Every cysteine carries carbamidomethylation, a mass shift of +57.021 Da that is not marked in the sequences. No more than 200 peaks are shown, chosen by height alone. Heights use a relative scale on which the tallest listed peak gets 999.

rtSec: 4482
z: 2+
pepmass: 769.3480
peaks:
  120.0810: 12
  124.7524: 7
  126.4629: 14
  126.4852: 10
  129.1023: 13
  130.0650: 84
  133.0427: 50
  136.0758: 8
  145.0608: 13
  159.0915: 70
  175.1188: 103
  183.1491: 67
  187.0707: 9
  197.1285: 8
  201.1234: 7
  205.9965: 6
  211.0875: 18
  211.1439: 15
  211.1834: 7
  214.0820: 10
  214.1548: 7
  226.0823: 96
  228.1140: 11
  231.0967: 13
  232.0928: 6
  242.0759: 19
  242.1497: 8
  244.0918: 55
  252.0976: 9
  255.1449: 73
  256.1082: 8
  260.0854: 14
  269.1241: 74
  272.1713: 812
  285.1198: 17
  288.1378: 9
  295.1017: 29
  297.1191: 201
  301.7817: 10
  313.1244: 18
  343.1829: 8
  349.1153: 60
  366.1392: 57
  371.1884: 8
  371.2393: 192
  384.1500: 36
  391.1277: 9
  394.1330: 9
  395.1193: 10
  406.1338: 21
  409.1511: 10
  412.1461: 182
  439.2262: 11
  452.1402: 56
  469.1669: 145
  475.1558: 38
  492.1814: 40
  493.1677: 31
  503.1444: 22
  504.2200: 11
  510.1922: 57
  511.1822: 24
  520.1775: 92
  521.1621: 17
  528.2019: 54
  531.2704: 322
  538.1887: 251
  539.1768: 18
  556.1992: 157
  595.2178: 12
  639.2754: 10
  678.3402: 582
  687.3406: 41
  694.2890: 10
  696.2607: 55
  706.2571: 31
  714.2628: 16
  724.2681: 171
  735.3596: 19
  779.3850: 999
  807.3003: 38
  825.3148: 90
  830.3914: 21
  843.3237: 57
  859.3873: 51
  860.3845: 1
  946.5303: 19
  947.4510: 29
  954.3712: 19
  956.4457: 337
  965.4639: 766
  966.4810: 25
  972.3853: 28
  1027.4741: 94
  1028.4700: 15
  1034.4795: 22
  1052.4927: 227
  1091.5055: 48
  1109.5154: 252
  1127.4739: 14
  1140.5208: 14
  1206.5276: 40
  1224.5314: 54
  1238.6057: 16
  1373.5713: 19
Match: QNADGSWTFCVPR
Estimated probability: 99%
Molecular formula: C66H96N20O21S | Calculated mass: 1536.6780 Da | Explained intensity: 68% | Backbone bonds with an ion: 9 of 12 | Source protein: FAD dependent oxidoreductase domain-containing protein (SMACR_02862, A0A8S8ZS38) | Location: 261-273 | Precursor neutral mass: 1536.681 Da | Residues the ladder does not order: Q1-D4
Fragment annotation: 779.3850 y_6, 272.1713 y_2, 965.4639 y_7, 678.3402 y_5, 531.2704 y_4, 1109.5154 y_9, 1052.4927 y_8, 297.1191 b_3-NH3, 371.2393 y_3, 412.1461 b_4-NH3, 556.1992 b_6-NH3, 469.1669 b_5-NH3, 175.1188 y_1, 226.0823 b_2-NH3, 255.1449 y_2-NH3, 159.0915 imm W, 843.3237 b_8-NH3, 244.0918 int(ADG), 133.0427 imm C(cam), 1091.5055 y_9-H2O, 1206.5276 y_10-H2O, 947.4510 y_7-H2O, 1034.4795 y_8-H2O, 242.0759 int(DGS-H2O), 260.0854 int(DGS), 145.0608 int(GS), 120.0810 imm F, 409.1511 int(TFC), 187.0707 int(AD), 197.1285 int(VP)

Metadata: The biological source of the sample is Sordaria macrospora. Sample conditions: strain: R19027 (wild type); genotype: wild type; genome: PRJNA391581; material: mycelium; time: 7 days; medium: BMM liquid medium; method: trypsin digestion, pH 8. enzyme=trypsin.